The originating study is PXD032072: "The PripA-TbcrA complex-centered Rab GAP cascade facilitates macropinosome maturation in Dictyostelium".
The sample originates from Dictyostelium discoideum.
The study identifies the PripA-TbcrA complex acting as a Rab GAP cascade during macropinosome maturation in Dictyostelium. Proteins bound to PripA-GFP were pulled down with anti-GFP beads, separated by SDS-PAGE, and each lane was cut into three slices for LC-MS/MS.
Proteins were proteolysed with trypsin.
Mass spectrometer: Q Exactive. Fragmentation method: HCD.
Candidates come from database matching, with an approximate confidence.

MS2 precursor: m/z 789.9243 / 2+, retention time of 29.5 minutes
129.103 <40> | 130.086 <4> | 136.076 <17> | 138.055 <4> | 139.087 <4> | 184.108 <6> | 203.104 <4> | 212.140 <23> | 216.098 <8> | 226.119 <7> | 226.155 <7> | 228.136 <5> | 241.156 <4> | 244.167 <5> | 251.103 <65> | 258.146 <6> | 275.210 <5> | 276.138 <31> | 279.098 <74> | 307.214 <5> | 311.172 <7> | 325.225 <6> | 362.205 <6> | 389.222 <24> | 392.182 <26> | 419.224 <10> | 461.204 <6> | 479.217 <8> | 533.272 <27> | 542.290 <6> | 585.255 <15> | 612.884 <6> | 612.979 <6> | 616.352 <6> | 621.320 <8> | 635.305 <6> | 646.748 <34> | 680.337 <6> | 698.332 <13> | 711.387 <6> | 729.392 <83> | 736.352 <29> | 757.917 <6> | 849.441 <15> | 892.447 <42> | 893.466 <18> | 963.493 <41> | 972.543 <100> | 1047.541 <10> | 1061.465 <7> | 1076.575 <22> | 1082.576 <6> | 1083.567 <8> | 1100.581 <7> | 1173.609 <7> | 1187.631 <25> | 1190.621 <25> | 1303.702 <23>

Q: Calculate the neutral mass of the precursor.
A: 1577.834 Da [(m/z − 1.00728) × 2].

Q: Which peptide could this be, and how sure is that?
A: M[Oxidation]KLNIAYPVNGSQK
Reliability: 0.99
Not ruled out: none found

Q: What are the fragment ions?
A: [(129.103, "y1-18"), (130.086, "y1-17"), (136.076, "imm Y"), (212.140, "b2-64"), (258.146, "y2-17"), (276.138, "b2"), (311.172, "int(PVN)"), (325.225, "b3-64"), (362.205, "y3"), (389.222, "b3"), (419.224, "y4"), (533.272, "y5"), (616.352, "b5"), (711.387, "y7-18"), (729.392, "y7"), (757.917, "parent-64^2"), (892.447, "y8"), (963.493, "y9"), (1076.575, "y10"), (1190.621, "y11"), (1303.702, "y12")]

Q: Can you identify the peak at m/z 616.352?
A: The ion b5 gives the peak at m/z 616.352; it corresponds to the first 5 residues (MKLNI), charge 1+.

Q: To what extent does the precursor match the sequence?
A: Calculation gives m/z 789.9191, hence an error of +6.6 ppm.

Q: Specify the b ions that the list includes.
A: b2, b3 and b5.

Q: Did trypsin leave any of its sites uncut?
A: n = 1; after K2.